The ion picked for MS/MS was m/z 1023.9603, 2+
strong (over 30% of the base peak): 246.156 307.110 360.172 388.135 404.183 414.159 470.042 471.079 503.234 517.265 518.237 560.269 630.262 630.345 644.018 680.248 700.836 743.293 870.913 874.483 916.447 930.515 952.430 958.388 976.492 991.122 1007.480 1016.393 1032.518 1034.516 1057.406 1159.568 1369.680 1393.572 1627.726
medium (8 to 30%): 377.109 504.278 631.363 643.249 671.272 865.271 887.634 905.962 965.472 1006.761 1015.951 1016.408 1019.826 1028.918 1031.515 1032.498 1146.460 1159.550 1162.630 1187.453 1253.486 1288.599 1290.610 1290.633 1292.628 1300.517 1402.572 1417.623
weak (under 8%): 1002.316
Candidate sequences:
#1 EEELEEEQGNTELINDR: 99%
Calculated monoisotopic mass: 2045.9025 Da
Error: +1.7 ppm
Cleavages seen: 9 of 16
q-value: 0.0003
Cleavage: one end was not made by the enzyme
Order not shown by the fragments: L4-E5, G9-N10, T11-E12, N15-R17
Fragment annotation:
b3 388.135
y3 404.183
y4 517.265
b5 630.262
y5 630.345
b8 1016.408
y9 1031.515
y10 1159.568
b10 1187.453
y11 1288.599
y12 1417.623

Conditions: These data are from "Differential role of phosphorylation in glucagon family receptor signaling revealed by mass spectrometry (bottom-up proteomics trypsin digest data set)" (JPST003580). The sample material stems from Homo sapiens. The sample: strain: FreeStyle 293-F; material: cells; treatment: vehicle (DMSO); time: 10 min. Proteolysis was carried out with trypsin.